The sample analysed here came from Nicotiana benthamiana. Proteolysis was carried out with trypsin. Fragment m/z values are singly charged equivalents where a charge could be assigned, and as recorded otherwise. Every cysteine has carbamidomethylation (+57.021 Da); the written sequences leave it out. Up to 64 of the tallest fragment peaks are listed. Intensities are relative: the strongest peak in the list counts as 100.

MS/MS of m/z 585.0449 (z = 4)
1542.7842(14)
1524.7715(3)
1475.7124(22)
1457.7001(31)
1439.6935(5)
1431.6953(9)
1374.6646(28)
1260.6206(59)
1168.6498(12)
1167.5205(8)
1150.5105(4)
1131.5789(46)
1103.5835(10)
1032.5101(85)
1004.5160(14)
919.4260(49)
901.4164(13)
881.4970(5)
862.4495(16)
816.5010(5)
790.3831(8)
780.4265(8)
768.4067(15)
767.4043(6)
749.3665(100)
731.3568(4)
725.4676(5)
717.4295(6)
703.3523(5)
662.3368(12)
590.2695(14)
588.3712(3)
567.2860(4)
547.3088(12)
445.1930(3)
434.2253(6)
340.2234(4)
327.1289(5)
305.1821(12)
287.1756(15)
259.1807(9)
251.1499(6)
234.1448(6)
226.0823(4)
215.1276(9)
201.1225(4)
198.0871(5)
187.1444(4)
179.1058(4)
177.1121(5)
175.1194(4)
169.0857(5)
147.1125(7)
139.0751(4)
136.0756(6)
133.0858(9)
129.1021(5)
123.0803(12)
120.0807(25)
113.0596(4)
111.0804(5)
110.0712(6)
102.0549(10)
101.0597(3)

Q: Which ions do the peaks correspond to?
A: {"147.1125": "y1", "234.1448": "y2", "305.1821": "y3", "434.2253": "y4", "547.3088": "y5", "662.3368": "y6", "749.3665": "y7", "862.4495": "y8", "251.1499": "b2", "590.2695": "b5", "703.3523": "b6", "790.3831": "b7", "919.4260": "b8", "1032.5101": "b9", "1131.5789": "b10", "1260.6206": "b11", "1374.6646": "b12", "1475.7124": "b13", "129.1021": "y1-H2O", "731.3568": "y7-H2O", "901.4164": "b8-H2O", "1457.7001": "b13-H2O", "1004.5160": "a9", "1103.5835": "a10", "201.1225": "internal LS", "445.1930": "internal SDLE", "102.0549": "Imm-E", "110.0712": "Imm-H"}

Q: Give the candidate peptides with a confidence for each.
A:
* HLSDHLSELVENTISDLEASK [almost certain, 99%]

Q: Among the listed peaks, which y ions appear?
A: y1, y2, y3, y4, y5, y6, y7 and y8.

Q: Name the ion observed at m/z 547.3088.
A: The peak at m/z 547.3088 comes from y5, that is, the last 5 residues (LEASK), charge 1+.

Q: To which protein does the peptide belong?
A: RNA helicase (LOC104235264, A0A1U7XK12, Nicotiana sylvestris), residues 1816 to 1836; number of other genes with the same peptide: 1.

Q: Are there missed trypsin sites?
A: No missed sites.